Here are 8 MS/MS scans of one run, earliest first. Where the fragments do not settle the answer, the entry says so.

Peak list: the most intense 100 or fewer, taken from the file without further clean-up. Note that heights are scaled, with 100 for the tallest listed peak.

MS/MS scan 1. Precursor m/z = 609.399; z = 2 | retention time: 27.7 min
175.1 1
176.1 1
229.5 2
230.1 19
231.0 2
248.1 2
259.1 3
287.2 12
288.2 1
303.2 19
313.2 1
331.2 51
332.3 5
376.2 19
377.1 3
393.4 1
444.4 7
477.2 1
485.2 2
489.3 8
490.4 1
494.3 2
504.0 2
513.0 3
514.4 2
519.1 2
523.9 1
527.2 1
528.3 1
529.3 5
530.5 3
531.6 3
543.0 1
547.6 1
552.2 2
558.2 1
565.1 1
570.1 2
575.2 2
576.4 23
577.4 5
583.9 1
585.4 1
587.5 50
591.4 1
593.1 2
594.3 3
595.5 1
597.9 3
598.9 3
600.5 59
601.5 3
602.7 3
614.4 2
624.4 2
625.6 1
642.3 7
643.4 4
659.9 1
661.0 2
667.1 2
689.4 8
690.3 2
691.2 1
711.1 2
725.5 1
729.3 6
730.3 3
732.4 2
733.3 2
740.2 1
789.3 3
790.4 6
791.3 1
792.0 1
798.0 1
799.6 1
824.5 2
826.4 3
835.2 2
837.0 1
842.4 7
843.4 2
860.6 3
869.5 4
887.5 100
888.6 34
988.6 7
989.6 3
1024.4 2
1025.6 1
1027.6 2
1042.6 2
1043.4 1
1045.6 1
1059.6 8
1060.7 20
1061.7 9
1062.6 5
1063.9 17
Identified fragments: 376.2 [y1 +K(tmt)], 489.3 [y2 +L], 576.4 [y3 +S], 689.4 [y4 +I], 887.5 [y6 +PT], 331.2 [b1 +(tmt)-T], 529.3 [b3 +PT], 642.3 [b4 +I], 729.3 [b5 +S], 842.4 [b6 +L], 869.5 [y6-H2O], 624.4 [b4-H2O], 303.2 [a1], 614.4 [a4], 600.5 [precursor-H2O++], 377.1 [y1 M+1], 490.4 [y2 M+1], 577.4 [y3 M+1], 643.4 [b4 M+1], 690.3 [y4 M+1], 730.3 [b5 M+1], 843.4 [b6 M+1], 888.6 [y6 M+1]
Assignment: (tmt)-TPTISLK(tmt) [tentative, 45%] or (tmt)-TPTLSLK(tmt) [tentative, 45%]
These differ only by I and L, which have the same mass.

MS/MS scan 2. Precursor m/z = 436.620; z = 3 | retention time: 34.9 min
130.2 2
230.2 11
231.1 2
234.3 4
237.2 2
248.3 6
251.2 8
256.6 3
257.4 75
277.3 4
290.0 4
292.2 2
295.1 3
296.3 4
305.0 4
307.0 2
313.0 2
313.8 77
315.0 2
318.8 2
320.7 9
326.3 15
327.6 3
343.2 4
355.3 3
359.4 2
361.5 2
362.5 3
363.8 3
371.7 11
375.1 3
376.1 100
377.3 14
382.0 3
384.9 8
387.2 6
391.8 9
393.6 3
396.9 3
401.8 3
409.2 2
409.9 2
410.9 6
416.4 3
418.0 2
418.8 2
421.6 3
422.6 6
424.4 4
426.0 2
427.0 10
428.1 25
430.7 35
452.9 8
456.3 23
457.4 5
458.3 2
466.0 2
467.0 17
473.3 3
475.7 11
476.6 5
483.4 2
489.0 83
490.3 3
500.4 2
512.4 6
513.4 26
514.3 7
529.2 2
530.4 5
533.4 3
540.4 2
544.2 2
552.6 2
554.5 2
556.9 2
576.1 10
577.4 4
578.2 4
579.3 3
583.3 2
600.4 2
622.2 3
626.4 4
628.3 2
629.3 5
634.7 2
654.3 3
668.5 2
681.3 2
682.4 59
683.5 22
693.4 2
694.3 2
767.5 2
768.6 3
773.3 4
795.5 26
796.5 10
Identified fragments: 376.1 [y1 +K(tmt)], 513.4 [y2 +H], 257.4 [y2++], 626.4 [y3 +L], 313.8 [y3++], 427.0 [y5++ +PE], 343.2 [b1 +(tmt)-L], 456.3 [b2 +L], 682.4 [b4 +PE], 795.5 [b5 +L], 467.0 [b6++ +H], 430.7 [precursor-H2O+++], 377.3 [y1 M+1], 457.4 [b2 M+1], 514.3 [y2 M+1], 683.5 [b4 M+1], 796.5 [b5 M+1]
Assignment: (tmt)-LLPELHK(tmt) [fair, 65%]

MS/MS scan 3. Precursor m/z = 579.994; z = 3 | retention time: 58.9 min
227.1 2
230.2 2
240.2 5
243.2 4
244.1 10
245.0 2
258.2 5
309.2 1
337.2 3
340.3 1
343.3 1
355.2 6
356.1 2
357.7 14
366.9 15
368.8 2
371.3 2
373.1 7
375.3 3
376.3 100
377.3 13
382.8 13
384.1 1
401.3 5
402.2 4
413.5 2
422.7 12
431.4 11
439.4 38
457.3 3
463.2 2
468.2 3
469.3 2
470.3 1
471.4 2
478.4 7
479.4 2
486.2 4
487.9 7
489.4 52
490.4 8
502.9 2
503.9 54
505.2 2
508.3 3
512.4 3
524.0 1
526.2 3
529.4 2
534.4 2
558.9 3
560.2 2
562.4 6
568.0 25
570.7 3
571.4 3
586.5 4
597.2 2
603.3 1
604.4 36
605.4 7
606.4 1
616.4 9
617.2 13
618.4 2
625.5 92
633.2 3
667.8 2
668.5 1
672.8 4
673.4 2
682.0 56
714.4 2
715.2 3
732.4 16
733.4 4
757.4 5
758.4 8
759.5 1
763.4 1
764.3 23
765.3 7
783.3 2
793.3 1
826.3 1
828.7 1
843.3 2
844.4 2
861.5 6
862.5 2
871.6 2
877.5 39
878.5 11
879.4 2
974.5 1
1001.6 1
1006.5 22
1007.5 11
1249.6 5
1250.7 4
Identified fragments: 376.3 [y1 +K(tmt)], 489.4 [y2 +L], 604.4 [y3 +D], 732.4 [y4 +Q], 366.9 [y4++], 861.5 [y5 +E], 431.4 [y5++], 974.5 [y6 +L], 487.9 [y6++], 457.3 [b2 +(tmt)-LN], 617.2 [b3 +C(cam)], 764.3 [b4 +F], 382.8 [b4++], 877.5 [b5 +L], 439.4 [b5++], 1006.5 [b6 +E], 503.9 [b6++], 568.0 [b7++ +Q], 1249.6 [b8 +D], 625.5 [b8++], 682.0 [b9++ +L], 714.4 [y4-H2O], 844.4 [y5-NH3], 616.4 [b8-H2O++], 672.8 [b9-H2O++], 422.7 [y5-NH3++ or y5-H2O++], 377.3 [y1 M+1], 490.4 [y2 M+1], 605.4 [y3 M+1], 618.4 [b3 M+1], 733.4 [y4 M+1], 765.3 [b4 M+1], 862.5 [y5 M+1], 878.5 [b5 M+1], 1007.5 [b6 M+1], 1250.7 [b8 M+1]
Assignment: (tmt)-LNC(cam)FLEQDLK(tmt) [firm, 99%]
PTMs: a TMT 6/10/11-plex tag on the N-terminus, carbamidomethylation on C3 and a TMT 6/10/11-plex tag on K10
Protein match: Kinesin-like protein KIF11 (KIF11, P52732)
Order taken from the database: L1-N2

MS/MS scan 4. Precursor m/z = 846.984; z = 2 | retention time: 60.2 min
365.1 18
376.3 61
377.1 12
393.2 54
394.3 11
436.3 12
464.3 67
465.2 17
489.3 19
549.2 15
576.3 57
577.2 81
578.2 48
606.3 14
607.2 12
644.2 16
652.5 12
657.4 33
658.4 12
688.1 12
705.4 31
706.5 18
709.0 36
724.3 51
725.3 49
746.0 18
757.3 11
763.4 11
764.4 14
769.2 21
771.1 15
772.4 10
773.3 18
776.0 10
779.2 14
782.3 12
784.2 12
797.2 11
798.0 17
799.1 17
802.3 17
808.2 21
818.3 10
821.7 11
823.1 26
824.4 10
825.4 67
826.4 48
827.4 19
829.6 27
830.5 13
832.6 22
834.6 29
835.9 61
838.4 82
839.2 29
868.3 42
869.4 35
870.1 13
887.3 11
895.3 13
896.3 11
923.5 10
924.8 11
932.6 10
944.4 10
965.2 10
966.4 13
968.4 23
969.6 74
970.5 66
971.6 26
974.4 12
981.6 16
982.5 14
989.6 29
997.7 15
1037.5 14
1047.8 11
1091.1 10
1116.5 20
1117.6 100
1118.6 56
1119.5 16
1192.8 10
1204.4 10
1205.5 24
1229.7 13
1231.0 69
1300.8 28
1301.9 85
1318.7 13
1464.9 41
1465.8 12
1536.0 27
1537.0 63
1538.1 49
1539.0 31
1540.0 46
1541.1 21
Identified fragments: 376.3 [y1 +K(tmt)], 489.3 [y2 +L], 576.3 [y3 +S], 705.4 [y4 +E], 868.3 [y5 +Y], 969.6 [y6 +T], 1116.5 [y7 +F], 1229.7 [y8 +L], 1300.8 [y9 +A], 393.2 [b1 +(tmt)-Y], 464.3 [b2 +A], 577.2 [b3 +L], 724.3 [b4 +F], 825.4 [b5 +T], 1117.6 [b7 +YE], 1204.4 [b8 +S], 365.1 [a1], 436.3 [a2], 549.2 [a3], 377.1 [y1 M+1], 394.3 [b1 M+1], 465.2 [b2 M+1], 1118.6 [b7 M+1]
Assignment: (tmt)-YALFTYESLK(tmt) [firm, 99%]
PTMs: a TMT 6/10/11-plex tag on the N-terminus and a TMT 6/10/11-plex tag on K10
Protein match: Unconventional myosin-X (MYO10, Q9HD67)
Order taken from the database: none

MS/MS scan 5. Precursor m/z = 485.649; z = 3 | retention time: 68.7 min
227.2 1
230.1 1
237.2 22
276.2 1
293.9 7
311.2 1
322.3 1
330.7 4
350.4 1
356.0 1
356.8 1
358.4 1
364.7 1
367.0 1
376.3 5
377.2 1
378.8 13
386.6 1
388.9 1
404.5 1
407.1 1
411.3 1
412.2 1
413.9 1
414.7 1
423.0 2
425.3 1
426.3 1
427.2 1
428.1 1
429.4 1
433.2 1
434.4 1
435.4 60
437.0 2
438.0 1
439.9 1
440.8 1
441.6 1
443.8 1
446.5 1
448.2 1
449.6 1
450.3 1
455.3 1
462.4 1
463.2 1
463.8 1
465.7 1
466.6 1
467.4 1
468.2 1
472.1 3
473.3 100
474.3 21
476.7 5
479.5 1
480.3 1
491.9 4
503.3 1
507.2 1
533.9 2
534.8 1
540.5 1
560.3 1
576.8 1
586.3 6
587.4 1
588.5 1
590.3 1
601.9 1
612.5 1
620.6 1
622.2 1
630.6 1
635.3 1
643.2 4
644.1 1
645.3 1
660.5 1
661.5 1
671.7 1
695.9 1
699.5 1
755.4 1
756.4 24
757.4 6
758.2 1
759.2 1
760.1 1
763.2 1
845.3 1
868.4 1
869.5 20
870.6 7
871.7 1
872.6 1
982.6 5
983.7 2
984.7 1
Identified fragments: 376.3 [y1 +K(tmt)], 473.3 [y2 +P], 237.2 [y2++], 586.3 [y3 +L], 293.9 [y3++], 643.2 [b4], 756.4 [b5 +L], 378.8 [b5++], 869.5 [b6 +L], 435.4 [b6++], 982.6 [b7 +L], 491.9 [b7++], 377.2 [y1 M+1], 474.3 [y2 M+1], 587.4 [y3 M+1], 644.1 [b4 M+1], 757.4 [b5 M+1], 870.6 [b6 M+1], 983.7 [b7 M+1]
Assignment: (tmt)-NALDLLLPK(tmt) [good, 90%]
PTMs: a TMT 6/10/11-plex tag on the N-terminus and a TMT 6/10/11-plex tag on K9
Order taken from the database: N1-D4

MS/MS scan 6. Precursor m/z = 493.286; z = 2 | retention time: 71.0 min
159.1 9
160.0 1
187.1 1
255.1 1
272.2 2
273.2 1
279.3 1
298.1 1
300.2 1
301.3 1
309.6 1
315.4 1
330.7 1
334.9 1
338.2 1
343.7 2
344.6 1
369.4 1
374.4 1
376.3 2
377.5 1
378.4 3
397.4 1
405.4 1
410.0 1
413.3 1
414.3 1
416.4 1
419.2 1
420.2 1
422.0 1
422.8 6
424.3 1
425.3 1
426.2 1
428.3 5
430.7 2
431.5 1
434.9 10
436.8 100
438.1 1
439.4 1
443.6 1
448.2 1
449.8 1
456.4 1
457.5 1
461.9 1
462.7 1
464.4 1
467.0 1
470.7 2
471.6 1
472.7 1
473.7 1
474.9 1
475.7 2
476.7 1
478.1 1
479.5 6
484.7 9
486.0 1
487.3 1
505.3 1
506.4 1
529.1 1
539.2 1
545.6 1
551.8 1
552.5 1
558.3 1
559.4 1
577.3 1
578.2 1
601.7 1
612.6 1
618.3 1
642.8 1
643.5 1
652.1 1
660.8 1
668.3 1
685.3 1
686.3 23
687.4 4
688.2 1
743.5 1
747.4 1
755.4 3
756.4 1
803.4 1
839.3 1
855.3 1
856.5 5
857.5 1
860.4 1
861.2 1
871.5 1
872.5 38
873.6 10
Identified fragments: no ion series assigned
Assignment: no reliable match

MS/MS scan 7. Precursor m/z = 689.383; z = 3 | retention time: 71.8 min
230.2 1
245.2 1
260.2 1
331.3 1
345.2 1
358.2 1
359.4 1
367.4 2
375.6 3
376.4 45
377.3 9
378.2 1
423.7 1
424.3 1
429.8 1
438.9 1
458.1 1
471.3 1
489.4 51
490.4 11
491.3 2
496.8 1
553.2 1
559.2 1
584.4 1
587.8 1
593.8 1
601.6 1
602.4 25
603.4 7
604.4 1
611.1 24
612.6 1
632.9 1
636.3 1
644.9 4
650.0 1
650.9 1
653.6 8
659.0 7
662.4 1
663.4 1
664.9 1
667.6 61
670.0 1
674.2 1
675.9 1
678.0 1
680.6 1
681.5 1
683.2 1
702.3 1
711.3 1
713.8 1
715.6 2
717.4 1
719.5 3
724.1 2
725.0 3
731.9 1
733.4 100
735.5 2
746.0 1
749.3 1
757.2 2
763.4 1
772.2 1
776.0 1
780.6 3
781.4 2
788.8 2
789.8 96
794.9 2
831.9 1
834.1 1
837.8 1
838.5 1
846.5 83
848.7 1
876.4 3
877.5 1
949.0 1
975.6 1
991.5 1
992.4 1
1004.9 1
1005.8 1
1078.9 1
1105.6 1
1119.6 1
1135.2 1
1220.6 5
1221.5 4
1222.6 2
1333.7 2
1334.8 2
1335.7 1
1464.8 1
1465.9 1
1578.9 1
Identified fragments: 1220.6 [y8], 611.1 [y8++], 667.6 [y10++ +GG], 788.8 [y12++ +EI], 789.8 [b5], 846.5 [b6 +G], 733.4 [b9++ +DK(tmt)F], 659.0 [y10-H2O++], 1221.5 [y8 M+1]
Assignment: (tmt)-M(ox)LEIGGDK(tmt)FPLESR [firm, 98%]
PTMs: a TMT 6/10/11-plex tag on the N-terminus, oxidation on M1 and a TMT 6/10/11-plex tag on K8
Protein match: Electroneutral sodium bicarbonate exchanger 1 (SLC4A8, Q2Y0W8)
Order taken from the database: M1-L2, E3-I4, D7-F9, P10-R14

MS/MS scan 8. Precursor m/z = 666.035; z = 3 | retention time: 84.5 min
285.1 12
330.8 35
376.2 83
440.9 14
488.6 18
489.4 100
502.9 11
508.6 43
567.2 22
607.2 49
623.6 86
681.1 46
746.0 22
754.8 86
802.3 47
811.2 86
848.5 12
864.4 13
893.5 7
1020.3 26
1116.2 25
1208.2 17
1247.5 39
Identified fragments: no ion series assigned
Assignment: no reliable match

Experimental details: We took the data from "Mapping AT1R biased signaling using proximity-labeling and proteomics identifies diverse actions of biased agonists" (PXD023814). The sample material stems from Homo sapiens. The study maps proteins near the angiotensin II type 1 receptor (AT1R) after stimulation with six ligands of different bias (full agonist, partial agonist, G protein-biased and beta-arrestin-biased agonists) at 90 s, 10 min and 60 min, using APEX peroxidase proximity labeling in receptor-overexpressing cells. Biotinylated proteins were enriched and quantified by multiplexed TMT proteomics, with four independent experiments per time point. Doxycycline-induced AT1R-APEX cells, biotin-phenol/H2O2 labeling, TCA precipitation, streptavidin enrichment, LysC/trypsin on-bead digestion, SL-TMT labeling and pooling, Sep-Pak C18; Orbitrap Fusion / Fusion Lumos LC-MS/MS. Conditions of this sample: material: cells (streptavidin-enriched proximity-labeled proteins); genotype: doxycycline-inducible AT1R-APEX overexpression; extract: biotin-streptavidin enrichment; method: TMT multiplexed labeling, Orbitrap. Peptides were produced with trypsin as the protease. Peptides were fragmented with CID. Fragment m/z values are accurate only to about 0.5.